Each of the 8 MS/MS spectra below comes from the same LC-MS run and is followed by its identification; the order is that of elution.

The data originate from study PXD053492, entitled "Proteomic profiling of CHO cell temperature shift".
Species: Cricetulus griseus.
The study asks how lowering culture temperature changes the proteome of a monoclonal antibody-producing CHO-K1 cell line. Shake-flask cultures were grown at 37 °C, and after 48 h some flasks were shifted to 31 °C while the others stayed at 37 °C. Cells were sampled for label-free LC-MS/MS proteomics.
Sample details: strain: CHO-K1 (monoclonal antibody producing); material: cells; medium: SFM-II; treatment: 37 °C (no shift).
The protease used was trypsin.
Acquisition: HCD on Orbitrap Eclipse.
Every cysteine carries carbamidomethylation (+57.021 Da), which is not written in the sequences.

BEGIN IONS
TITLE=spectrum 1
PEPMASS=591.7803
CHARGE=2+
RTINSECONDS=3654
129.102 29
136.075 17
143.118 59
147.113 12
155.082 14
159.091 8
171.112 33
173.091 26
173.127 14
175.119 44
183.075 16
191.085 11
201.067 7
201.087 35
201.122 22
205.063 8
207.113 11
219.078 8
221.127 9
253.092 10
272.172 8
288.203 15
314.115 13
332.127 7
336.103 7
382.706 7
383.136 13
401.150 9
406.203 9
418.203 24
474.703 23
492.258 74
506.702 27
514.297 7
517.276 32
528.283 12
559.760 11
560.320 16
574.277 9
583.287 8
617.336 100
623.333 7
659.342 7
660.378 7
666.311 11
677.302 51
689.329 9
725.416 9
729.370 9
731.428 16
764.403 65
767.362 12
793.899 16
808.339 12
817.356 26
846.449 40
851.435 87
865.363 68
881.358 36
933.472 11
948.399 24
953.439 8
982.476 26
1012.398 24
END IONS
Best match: EAMSFGGQSLR
Confidence: 99%
Measured neutral mass: 1181.546 Da
Fragment annotation:
173.09,a2
175.12,y1
183.08,b2-H2O
201.09,b2
288.20,y2
314.12,b3-H2O
332.13,b3
382.71,y7(2+)
401.15,b4-H2O
617.34,y6
764.40,y7
851.44,y8
982.48,y9
Another precursor seems to contribute: GLM[Oxidation]GMCVNER/2 at m/z 591.75, with b2 171.11, y3 418.20, y5 677.30, y6 808.34, y7 865.36, y8 1012.40

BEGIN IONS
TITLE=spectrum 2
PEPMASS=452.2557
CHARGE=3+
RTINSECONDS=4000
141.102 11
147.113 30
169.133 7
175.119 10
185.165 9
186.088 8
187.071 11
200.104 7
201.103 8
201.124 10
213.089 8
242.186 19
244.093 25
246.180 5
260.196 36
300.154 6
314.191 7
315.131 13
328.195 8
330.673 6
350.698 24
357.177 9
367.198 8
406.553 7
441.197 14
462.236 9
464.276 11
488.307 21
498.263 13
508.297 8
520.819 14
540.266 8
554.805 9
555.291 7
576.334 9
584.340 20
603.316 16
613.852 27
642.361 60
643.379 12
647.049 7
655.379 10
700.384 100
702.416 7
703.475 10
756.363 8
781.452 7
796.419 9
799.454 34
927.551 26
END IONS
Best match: AGGEIKVPDVELK
Confidence: 99%
Measured neutral mass: 1353.745 Da
Fragment annotation:
147.11,y1
186.09,b3
187.07,internal GE
213.09,internal PD
242.19,y2-H2O
244.09,internal GGE
260.20,y2
300.15,internal GEI
315.13,b4
328.20,b7(2+)
350.70,y6(2+)
357.18,internal GGEI
441.20,internal PDVE
464.28,y8(2+)
488.31,y4
520.82,y9(2+)
576.33,y10-H2O(2+)
613.85,y11(2+)
642.36,y12(2+)
655.38,b7
700.38,y6
781.45,y7-H2O
799.45,y7
927.55,y8

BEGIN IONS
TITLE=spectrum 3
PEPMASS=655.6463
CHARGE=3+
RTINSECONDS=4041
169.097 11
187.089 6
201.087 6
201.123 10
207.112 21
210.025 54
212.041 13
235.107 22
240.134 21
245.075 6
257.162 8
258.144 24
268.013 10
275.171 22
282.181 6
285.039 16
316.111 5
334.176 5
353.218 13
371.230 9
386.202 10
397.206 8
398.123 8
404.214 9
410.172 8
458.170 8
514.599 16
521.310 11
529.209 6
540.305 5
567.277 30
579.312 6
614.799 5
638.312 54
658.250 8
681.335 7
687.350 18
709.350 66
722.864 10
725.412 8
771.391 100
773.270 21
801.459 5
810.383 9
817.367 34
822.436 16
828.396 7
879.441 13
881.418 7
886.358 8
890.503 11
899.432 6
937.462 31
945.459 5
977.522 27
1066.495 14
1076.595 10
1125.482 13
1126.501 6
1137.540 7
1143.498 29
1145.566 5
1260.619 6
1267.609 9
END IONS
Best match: EKLPACEAEDLAAYEQK
Confidence: 99%
Measured neutral mass: 1963.917 Da
Fragment annotation:
169.10,internal PA
201.09,internal EA
207.11,internal AY-CO
235.11,internal AY
240.13,b2-H2O
245.08,internal ED
257.16,y2-H2O
258.14,b2
275.17,y2
282.18,internal LPA
316.11,internal AED
353.22,b3-H2O
371.23,b3
386.20,y3-H2O
404.21,y3
458.17,internal PACE
521.31,b5-H2O
529.21,internal PACEA
567.28,y4
638.31,y5
658.25,internal PACEAE
681.34,b6-H2O
709.35,y6
810.38,b7-H2O
822.44,y7
828.40,b7
881.42,b8-H2O
899.43,b8
937.46,y8
1066.50,y9
1125.48,b10-H2O
1137.54,y10
1143.50,b10

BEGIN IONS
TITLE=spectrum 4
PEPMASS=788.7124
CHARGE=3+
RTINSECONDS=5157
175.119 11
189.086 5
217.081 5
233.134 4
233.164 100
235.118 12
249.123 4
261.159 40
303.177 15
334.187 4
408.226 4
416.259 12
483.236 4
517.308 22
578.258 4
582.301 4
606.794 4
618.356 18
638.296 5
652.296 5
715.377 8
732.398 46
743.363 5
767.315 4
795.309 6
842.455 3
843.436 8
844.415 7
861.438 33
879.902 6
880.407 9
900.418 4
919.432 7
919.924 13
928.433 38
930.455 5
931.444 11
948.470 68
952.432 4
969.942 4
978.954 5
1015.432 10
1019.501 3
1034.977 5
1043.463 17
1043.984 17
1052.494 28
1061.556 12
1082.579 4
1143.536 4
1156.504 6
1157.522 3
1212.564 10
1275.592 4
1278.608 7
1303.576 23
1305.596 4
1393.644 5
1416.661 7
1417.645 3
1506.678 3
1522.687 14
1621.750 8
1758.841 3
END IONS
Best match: FIFTPHVEDGCLSENTTLQR
Confidence: 99%
Measured neutral mass: 2363.115 Da
Fragment annotation:
175.12,y1
189.09,internal SE-CO
217.08,internal SE
233.16,a2
235.12,internal PH
249.12,internal FT
261.16,b2
303.18,y2
334.19,internal PHV
408.23,b3
416.26,y3
483.24,internal FTPH
517.31,y4
578.26,internal PHVED
618.36,y5
652.30,b11(2+)
715.38,y6-NH3
732.40,y6
842.46,b7
843.44,y7-H2O
844.42,y7-NH3
861.44,y7
879.90,y15(2+)
880.41,y15(2+) M+1
919.43,y16-H2O(2+)
919.92,y16-NH3(2+)
928.43,y16(2+)
930.46,y8-H2O
931.44,y8-NH3
948.47,y8
969.94,y17-H2O(2+)
978.95,y17(2+)
1043.98,y18-NH3(2+)
1052.49,y18(2+)
1061.56,y9
1143.54,b10
1278.61,y11
1303.58,b11
1393.64,y12
1416.66,b12
1522.69,y13
1621.75,y14

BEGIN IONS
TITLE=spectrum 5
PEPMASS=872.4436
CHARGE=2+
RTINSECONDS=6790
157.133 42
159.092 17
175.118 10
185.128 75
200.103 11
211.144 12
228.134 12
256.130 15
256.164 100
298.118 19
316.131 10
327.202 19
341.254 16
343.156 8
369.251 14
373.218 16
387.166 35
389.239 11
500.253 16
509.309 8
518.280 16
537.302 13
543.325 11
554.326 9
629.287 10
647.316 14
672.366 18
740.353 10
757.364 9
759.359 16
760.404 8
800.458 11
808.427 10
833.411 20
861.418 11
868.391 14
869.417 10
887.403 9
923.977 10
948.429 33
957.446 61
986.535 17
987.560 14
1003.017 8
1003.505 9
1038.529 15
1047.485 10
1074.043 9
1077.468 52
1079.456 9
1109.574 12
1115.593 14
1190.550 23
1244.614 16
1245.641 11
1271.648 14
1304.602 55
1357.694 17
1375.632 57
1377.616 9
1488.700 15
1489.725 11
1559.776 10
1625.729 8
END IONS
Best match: LAALANLEDWEELEK
Confidence: 99%
Measured neutral mass: 1742.873 Da
Fragment annotation:
157.13,a2
159.09,imm. W
185.13,b2
228.13,internal NL
256.16,b3
298.12,internal WE-H2O
316.13,internal WE
327.20,internal AALA
341.25,a4
369.25,b4
389.24,y3
518.28,y4
537.30,b6-NH3
554.33,b6
647.32,y5
833.41,y6
948.43,y7
1077.47,y8
1190.55,y9
1304.60,y10
1375.63,y11
1488.70,y12
1559.78,y13

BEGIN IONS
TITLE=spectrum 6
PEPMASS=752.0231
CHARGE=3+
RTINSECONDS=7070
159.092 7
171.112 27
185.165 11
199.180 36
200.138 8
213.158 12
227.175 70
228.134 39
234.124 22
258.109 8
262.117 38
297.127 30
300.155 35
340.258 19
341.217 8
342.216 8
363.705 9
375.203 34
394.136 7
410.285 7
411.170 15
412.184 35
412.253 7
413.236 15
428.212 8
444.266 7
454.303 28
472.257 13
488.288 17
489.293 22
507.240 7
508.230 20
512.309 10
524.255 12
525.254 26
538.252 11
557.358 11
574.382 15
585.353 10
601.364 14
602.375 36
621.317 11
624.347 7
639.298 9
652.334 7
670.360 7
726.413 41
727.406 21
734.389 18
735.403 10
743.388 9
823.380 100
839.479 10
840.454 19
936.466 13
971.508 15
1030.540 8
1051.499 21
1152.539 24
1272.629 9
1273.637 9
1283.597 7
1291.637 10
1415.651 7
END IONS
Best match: AVEIVAQEMMTDLPSTFEDK
Confidence: 99%
Measured neutral mass: 2253.047 Da
Fragment annotation:
171.11,b2
300.16,b3
412.25,internal IVAQ
413.24,b4
428.21,internal VAQE
512.31,b5
538.25,y4
639.30,y5
823.38,y7
840.45,b8
936.47,y8
1051.50,y9
1152.54,y10
1283.60,y11

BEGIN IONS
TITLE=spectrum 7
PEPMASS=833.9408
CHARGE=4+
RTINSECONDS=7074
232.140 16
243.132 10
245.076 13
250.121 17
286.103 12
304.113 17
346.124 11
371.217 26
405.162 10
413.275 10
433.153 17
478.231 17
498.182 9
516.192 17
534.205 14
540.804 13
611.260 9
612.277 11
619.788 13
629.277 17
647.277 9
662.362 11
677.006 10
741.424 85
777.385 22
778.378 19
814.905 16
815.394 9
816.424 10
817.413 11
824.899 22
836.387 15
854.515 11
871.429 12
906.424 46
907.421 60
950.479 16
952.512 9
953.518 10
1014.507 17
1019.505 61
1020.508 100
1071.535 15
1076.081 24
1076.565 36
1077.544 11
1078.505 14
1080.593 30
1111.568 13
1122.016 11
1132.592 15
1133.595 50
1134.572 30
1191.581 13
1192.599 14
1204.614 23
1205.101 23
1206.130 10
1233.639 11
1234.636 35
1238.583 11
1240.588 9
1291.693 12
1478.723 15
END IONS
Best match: VLLSLENGVWAPNLHFHNPNPEIPALLDGR
Confidence: 90%
Measured neutral mass: 3331.734 Da
Fragment annotation:
232.14,y2
371.22,y7(2+)
413.28,b4
540.80,y10(2+)
741.42,y7
854.52,y8
1080.59,y10
1111.57,y20(2+)
1204.61,y21(2+)
1291.69,y12

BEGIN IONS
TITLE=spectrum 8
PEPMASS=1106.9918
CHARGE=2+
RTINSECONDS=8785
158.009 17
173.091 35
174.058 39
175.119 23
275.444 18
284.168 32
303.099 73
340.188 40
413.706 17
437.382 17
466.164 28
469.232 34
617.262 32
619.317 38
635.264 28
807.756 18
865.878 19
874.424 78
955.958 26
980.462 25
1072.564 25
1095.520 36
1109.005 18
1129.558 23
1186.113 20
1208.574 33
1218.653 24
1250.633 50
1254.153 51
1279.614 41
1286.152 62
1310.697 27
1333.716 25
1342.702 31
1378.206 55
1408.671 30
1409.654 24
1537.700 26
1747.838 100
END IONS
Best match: [Acetyl]-MEYPLEEALDMMVSTFHK
Confidence: 90%
Measured neutral mass: 2211.969 Da
Fragment annotation:
174.06,b1
284.17,y2
303.10,b2
340.19,internal PLE
466.16,b3
619.32,y5
874.42,y15(2+)
955.96,y16(2+)
980.46,y8
1208.57,y10
1279.61,y11
1408.67,y12
1537.70,y13
1747.84,y15